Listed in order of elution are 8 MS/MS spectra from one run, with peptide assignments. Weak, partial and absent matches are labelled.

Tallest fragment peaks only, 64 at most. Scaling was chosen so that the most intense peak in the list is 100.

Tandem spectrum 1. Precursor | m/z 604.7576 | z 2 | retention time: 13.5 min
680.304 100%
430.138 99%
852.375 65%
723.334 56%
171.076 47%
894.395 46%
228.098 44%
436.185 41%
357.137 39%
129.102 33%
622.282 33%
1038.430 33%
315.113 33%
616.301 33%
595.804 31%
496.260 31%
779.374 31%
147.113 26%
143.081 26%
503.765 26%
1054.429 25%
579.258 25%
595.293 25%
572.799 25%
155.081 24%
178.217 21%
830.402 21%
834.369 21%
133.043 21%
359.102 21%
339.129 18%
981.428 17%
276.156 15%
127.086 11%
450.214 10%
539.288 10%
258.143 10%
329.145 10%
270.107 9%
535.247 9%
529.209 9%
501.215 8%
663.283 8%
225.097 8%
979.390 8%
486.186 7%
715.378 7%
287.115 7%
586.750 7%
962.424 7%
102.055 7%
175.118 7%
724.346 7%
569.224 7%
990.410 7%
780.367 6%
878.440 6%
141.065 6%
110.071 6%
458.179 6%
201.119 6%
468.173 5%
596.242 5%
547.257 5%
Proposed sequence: [Delta:H(2)C(2)]-SGGEETSVC[Carbamidomethyl]EK (probable, 85%)
Modified residues: an acetaldehyde adduct on the N-terminus and carbamidomethylation on C9
Monoisotopic mass: 1207.5027 Da
Assigned peaks: 102.06 -> E immonium | 129.10 -> y(1)-H2O | 133.04 -> C(cam) immonium | 143.08 -> a(2) | 147.11 -> y(1) | 171.08 -> b(2) | 228.10 -> b(3) | 258.14 -> y(2)-H2O | 276.16 -> y(2) | 329.15 -> a(4) | 339.13 -> b(4)-H2O | 357.14 -> b(4) | 436.19 -> y(3) | 468.17 -> b(5)-H2O | 486.19 -> b(5) | 535.25 -> y(4) | 569.22 -> b(6)-H2O | 596.24 -> precursor-NH3^2 | 622.28 -> y(5) | 723.33 -> y(6) | 724.35 -> y(6) 13C | 834.37 -> y(7)-H2O | 852.38 -> y(7) | 981.43 -> y(8) | 1038.43 -> y(9)

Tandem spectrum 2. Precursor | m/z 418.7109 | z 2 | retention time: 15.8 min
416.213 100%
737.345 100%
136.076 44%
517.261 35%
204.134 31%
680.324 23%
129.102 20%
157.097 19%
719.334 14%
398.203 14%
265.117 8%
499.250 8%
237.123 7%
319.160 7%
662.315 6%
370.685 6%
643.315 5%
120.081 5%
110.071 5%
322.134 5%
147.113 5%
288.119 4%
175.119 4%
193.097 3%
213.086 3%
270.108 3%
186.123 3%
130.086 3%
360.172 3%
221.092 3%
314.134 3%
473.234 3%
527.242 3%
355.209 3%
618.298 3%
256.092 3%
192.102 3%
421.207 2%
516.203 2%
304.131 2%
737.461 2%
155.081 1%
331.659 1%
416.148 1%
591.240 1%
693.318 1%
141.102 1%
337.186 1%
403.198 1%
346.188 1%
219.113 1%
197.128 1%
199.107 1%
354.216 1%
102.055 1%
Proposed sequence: VGYTPDGK (secure, 99%)
Modified residues: none
Monoisotopic mass: 835.4076 Da
Assigned peaks: 129.10 -> a(2) | 130.09 -> y(1)-NH3 | 136.08 -> Y immonium | 147.11 -> y(1) | 157.10 -> b(2) | 186.12 -> y(2)-H2O | 193.10 -> internal GY-CO | 199.11 -> internal TP | 204.13 -> y(2) | 213.09 -> internal PD | 221.09 -> internal GY | 237.12 -> internal YT-CO | 265.12 -> internal YT | 270.11 -> internal PDG | 304.13 -> internal GYT-H2O | 314.13 -> internal TPD | 319.16 -> y(3) | 322.13 -> internal GYT | 331.66 -> y(6)-H2O^2 | 360.17 -> y(7)-H2O^2 | 398.20 -> y(4)-H2O | 403.20 -> b(4)-H2O | 416.21 -> y(4) | 421.21 -> b(4) | 499.25 -> y(5)-H2O | 517.26 -> y(5) | 662.32 -> y(6)-H2O | 680.32 -> y(6) | 719.33 -> y(7)-H2O | 737.35 -> y(7)

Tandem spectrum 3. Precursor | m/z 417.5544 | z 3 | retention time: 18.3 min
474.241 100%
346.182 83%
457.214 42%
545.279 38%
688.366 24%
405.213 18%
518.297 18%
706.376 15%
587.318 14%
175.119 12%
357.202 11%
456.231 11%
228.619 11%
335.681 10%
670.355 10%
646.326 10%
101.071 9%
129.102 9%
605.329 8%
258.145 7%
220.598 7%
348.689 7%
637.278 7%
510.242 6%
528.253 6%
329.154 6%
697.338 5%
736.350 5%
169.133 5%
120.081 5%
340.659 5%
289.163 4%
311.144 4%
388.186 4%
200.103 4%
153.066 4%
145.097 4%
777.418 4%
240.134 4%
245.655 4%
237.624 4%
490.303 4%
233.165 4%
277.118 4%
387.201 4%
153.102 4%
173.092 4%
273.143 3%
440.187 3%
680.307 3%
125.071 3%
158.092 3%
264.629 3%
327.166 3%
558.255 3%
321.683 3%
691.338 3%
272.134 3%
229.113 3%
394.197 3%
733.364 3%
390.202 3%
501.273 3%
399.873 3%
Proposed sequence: KEFLSTAQGNR (secure, 99%)
Modified residues: none
Monoisotopic mass: 1249.6415 Da
Assigned peaks: 101.07 -> Q immonium | 120.08 -> F immonium | 145.10 -> internal TA-CO | 158.09 -> y(1)-NH3 | 173.09 -> internal TA | 175.12 -> y(1) | 200.10 -> internal AQ | 229.11 -> y(4)-NH3^2 | 237.62 -> y(4)^2 | 240.13 -> b(2)-H2O | 258.15 -> b(2) | 264.63 -> y(5)-NH3^2 | 272.13 -> y(2)-NH3 | 273.14 -> y(5)^2 | 277.12 -> internal EF | 289.16 -> y(2) | 329.15 -> y(3)-NH3 | 346.18 -> y(3) | 387.20 -> b(3)-H2O | 388.19 -> b(3)-NH3 | 390.20 -> internal EFL | 405.21 -> b(3) | 456.23 -> y(4)-H2O | 457.21 -> y(4)-NH3 | 474.24 -> y(4) | 490.30 -> a(4) | 501.27 -> b(4)-NH3 | 518.30 -> b(4) | 528.25 -> y(5)-NH3 | 545.28 -> y(5) | 587.32 -> b(5)-H2O | 605.33 -> b(5) | 646.33 -> y(6) | 688.37 -> b(6)-H2O | 706.38 -> b(6) | 733.36 -> y(7) | 777.42 -> b(7)

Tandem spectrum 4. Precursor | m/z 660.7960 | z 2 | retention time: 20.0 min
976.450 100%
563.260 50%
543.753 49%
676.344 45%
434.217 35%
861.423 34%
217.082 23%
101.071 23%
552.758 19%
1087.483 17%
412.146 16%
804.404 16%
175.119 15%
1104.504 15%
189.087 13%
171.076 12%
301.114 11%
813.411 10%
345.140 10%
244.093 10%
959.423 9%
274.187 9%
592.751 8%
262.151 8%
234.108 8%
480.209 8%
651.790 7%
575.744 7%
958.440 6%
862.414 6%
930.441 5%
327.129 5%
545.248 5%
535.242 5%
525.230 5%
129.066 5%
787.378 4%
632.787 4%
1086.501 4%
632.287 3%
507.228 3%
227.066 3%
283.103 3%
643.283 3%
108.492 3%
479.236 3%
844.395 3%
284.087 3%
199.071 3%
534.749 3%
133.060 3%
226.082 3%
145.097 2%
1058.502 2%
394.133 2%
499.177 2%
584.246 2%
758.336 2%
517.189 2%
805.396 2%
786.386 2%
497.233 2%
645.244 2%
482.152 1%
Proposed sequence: TDQN[Deamidated]GQLEC[Carbamidomethyl]VR (secure, 98%)
Modified residues: deamidation on N4 and carbamidomethylation on C9
Monoisotopic mass: 1319.5776 Da
Assigned peaks: 101.07 -> Q immonium | 175.12 -> y(1) | 189.09 -> a(2) | 199.07 -> b(2)-H2O | 217.08 -> b(2) | 244.09 -> internal DQ | 274.19 -> y(2) | 301.11 -> internal QN[Deamidated]G | 327.13 -> b(3)-H2O | 345.14 -> b(3) | 434.22 -> y(3) | 499.18 -> b(5)-H2O | 517.19 -> b(5) | 543.75 -> y(9)-H2O^2 | 545.25 -> y(4)-H2O | 552.76 -> y(9)^2 | 563.26 -> y(4) | 645.24 -> b(6) | 651.79 -> precursor-H2O^2 | 676.34 -> y(5) | 758.34 -> b(7) | 786.39 -> y(6)-H2O | 787.38 -> y(6)-NH3 | 804.40 -> y(6) | 805.40 -> y(6) 13C | 844.40 -> y(7)-NH3 | 861.42 -> y(7) | 862.41 -> y(7) 13C | 958.44 -> y(8)-H2O | 959.42 -> y(8)-NH3 | 976.45 -> y(8) | 1086.50 -> y(9)-H2O | 1087.48 -> y(9)-NH3 | 1104.50 -> y(9)

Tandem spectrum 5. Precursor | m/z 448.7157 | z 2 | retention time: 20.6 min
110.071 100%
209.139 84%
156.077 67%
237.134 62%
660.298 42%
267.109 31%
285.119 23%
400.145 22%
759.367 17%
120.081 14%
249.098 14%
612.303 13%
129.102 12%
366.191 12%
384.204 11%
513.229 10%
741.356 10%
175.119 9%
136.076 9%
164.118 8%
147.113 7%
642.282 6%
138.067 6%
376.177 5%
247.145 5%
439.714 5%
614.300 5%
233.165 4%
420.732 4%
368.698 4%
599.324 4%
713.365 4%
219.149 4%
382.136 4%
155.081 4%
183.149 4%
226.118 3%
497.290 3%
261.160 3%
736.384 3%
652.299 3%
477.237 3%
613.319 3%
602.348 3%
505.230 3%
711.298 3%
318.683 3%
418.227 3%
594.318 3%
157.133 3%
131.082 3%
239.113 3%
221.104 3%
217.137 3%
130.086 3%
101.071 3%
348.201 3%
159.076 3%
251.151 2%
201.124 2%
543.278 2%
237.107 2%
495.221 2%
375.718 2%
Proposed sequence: HVFIDEH (secure, 99%)
Modified residues: none
Monoisotopic mass: 895.4188 Da
Assigned peaks: 110.07 -> H immonium | 120.08 -> F immonium | 138.07 -> y(1)-H2O | 156.08 -> y(1) | 209.14 -> a(2) | 219.15 -> internal VF-CO | 233.17 -> internal FI-CO | 237.13 -> b(2) | 247.15 -> internal VF | 261.16 -> internal FI | 267.11 -> y(2)-H2O | 285.12 -> y(2) | 366.19 -> b(3)-H2O | 382.14 -> y(3)-H2O | 384.20 -> b(3) | 400.15 -> y(3) | 439.71 -> precursor-H2O^2 | 495.22 -> y(4)-H2O | 497.29 -> b(4) | 505.23 -> internal FIDE | 513.23 -> y(4) | 642.28 -> y(5)-H2O | 660.30 -> y(5) | 713.37 -> a(6) | 741.36 -> b(6) | 759.37 -> y(6)

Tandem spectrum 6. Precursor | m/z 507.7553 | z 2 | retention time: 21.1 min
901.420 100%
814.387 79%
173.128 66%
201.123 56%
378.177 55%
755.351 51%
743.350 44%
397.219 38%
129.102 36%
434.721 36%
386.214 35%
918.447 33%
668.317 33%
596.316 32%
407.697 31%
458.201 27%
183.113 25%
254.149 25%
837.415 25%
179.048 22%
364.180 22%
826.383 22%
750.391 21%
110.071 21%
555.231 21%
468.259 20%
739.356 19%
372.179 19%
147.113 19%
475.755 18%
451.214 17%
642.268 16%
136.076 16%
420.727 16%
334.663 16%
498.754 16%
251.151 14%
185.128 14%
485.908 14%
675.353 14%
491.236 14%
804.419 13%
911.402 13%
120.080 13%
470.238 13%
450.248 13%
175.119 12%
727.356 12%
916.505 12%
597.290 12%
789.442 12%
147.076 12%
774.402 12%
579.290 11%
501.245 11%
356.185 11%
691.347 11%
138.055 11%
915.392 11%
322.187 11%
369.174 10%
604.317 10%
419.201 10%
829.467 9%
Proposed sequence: LSAM[Oxidation]QAHLAG (secure, 99%)
Modified residues: oxidation on M4
Monoisotopic mass: 1013.4964 Da
Assigned peaks: 110.07 -> H immonium | 147.08 -> y(2) | 173.13 -> a(2) | 183.11 -> b(2)-H2O | 185.13 -> internal LA | 201.12 -> b(2) | 251.15 -> internal HL | 254.15 -> b(3)-H2O | 322.19 -> internal AHL | 369.17 -> b(7)-H2O^2 | 372.18 -> y(7)^2 | 378.18 -> b(7)^2 | 397.22 -> y(4) | 407.70 -> y(8)^2 | 434.72 -> b(8)^2 | 450.25 -> internal QAHL | 451.21 -> y(9)^2 | 468.26 -> y(5) | 470.24 -> b(9)^2 | 475.76 -> precursor-CH4SO^2 | 498.75 -> precursor-H2O^2 | 579.29 -> y(6)-NH3 | 596.32 -> y(6) | 691.35 -> b(7)-CH4SO | 727.36 -> a(7) | 743.35 -> y(7) | 750.39 -> y(8)-CH4SO | 755.35 -> b(7) | 814.39 -> y(8) | 837.42 -> y(9)-CH4SO | 901.42 -> y(9)

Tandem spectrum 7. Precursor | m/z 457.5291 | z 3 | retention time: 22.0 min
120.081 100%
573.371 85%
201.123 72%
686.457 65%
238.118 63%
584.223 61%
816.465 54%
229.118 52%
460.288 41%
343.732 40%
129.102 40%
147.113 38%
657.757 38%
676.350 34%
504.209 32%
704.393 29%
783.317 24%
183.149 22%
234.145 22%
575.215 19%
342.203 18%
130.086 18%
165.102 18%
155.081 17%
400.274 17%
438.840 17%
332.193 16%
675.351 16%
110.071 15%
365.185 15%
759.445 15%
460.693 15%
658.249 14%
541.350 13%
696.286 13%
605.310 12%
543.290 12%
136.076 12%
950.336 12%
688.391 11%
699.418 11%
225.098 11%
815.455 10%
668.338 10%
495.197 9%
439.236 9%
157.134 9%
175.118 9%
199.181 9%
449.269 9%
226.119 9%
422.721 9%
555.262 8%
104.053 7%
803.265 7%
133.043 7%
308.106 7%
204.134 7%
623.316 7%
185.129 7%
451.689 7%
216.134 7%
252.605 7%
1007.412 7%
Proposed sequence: EKPFEC[Carbamidomethyl]SEC[Carbamidomethyl]GK (uncertain, 45%); or EKGHQC[Carbamidomethyl]HEC[Carbamidomethyl]GK isolated at M+1 (outside chance, 10%)
Different peptides fit this precursor.
Assigned peaks for the leading candidate: 120.08 -> F immonium | 129.10 -> y(1)-H2O | 130.09 -> y(1)-NH3 | 133.04 -> C(cam) immonium | 147.11 -> y(1) | 204.13 -> y(2) | 504.21 -> b(8)^2 | 575.22 -> b(9)-H2O^2 | 584.22 -> b(9)^2 | 1007.41 -> b(8)

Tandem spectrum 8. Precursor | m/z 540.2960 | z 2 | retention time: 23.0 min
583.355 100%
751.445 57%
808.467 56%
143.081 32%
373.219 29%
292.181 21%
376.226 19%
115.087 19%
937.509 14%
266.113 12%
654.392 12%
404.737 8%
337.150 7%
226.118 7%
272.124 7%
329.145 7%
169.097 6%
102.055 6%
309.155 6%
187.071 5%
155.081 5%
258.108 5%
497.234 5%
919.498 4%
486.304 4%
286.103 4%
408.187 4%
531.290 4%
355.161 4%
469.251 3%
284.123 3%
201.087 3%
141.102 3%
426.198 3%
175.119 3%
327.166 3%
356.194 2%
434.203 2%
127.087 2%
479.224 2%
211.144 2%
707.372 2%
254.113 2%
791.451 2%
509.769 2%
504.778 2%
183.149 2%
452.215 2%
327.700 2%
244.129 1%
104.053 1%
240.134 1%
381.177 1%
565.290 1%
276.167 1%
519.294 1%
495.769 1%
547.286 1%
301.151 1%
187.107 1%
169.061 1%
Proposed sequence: AAEGPAPLPTR (secure, 99%)
Modified residues: none
Monoisotopic mass: 1078.5771 Da
Assigned peaks: 102.06 -> E immonium | 115.09 -> a(2) | 127.09 -> internal GP-CO | 141.10 -> internal PA-CO | 143.08 -> b(2) | 155.08 -> internal GP | 169.06 -> internal EG-H2O | 169.10 -> internal PA | 175.12 -> y(1) | 183.15 -> internal PL-CO | 187.07 -> internal EG | 201.09 -> internal AE | 211.14 -> internal PL | 226.12 -> internal GPA | 244.13 -> a(3) | 254.11 -> b(3)-H2O | 258.11 -> internal AEG | 266.11 -> internal EGP-H2O | 272.12 -> b(3) | 276.17 -> y(2) | 284.12 -> internal EGP | 292.18 -> y(5)^2 | 301.15 -> a(4) | 327.70 -> y(6)^2 | 329.15 -> b(4) | 355.16 -> internal AEGP | 356.19 -> y(3)-NH3 | 373.22 -> y(3) | 376.23 -> y(7)^2 | 404.74 -> y(8)^2 | 408.19 -> b(5)-H2O | 426.20 -> b(5) | 479.22 -> b(6)-H2O | 486.30 -> y(4) | 495.77 -> y(10)-H2O^2 | 497.23 -> b(6) | 504.78 -> y(10)^2 | 531.29 -> precursor-H2O^2 | 583.36 -> y(5) | 654.39 -> y(6) | 707.37 -> b(8) | 751.45 -> y(7) | 808.47 -> y(8) | 919.50 -> y(9)-H2O | 937.51 -> y(9)

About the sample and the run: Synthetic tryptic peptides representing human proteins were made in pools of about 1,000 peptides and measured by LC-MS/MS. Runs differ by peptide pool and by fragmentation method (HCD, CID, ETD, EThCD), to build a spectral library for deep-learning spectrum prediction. Experimental condition: run type: standard; material: synthetic tryptic peptide pool. Spectra from Orbitrap Fusion ETD, fragmentation method HCD. Material: synthetic peptides.